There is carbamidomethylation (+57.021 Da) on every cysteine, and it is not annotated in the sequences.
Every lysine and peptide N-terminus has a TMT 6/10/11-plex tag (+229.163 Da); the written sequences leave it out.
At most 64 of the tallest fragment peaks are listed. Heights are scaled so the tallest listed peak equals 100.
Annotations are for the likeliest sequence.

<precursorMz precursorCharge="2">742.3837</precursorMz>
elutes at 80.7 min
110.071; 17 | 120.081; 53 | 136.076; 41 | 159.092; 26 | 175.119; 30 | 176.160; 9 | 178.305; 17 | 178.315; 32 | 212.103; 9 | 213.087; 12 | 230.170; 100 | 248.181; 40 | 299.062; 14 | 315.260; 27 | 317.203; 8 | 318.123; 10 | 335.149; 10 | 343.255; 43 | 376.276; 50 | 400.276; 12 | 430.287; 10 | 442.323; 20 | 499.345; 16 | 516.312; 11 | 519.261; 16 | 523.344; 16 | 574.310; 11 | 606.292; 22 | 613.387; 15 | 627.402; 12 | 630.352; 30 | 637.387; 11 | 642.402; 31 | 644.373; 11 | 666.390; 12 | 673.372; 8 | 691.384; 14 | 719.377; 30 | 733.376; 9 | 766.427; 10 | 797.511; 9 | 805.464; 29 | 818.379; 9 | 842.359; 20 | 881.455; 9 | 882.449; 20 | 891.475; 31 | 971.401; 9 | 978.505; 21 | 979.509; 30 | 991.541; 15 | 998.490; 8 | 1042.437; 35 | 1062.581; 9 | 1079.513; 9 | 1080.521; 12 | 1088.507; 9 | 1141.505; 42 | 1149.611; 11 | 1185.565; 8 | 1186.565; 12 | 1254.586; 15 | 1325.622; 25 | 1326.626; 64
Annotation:
mz,ion
175.119,y1
335.149,y2
842.359,y6
971.401,y7
1042.437,y8
1141.505,y9
343.255,b1
442.323,b2
642.402,b4
805.464,b5
991.541,b6
1062.581,b7
1149.611,b8
318.123,y2-NH3
315.260,a1
733.376,prec-H2O++
136.076,imm Y
159.092,imm W
230.170,whole tag
Assignment: LVAEYWASCR
How sure: confident
Competing matches: none in contention
Modifications: only the fixed ones | Formula: C64[13C]4H103N16[15N]O18S | Mass error: +2.4 ppm | Backbone bonds with an ion: 9 of 9
Likely also present: SSDSIYGGTFPDENFK (3+), giving y1 376.276, b3 519.261, y2 523.344, b4 606.292, y3 637.387, b5 719.377, y4 766.427, y5 881.455, y6 978.505

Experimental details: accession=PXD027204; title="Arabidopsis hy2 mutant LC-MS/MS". Derived from Arabidopsis thaliana. Conditions of this sample: strain: Col-4; material: seedlings; genotype: wild type; medium: half-strength Murashige and Skoog, 1% sucrose, agar; fraction: 5. The proteins underwent trypsin digestion. Precursors were fragmented using HCD; instrument: Orbitrap Fusion Lumos.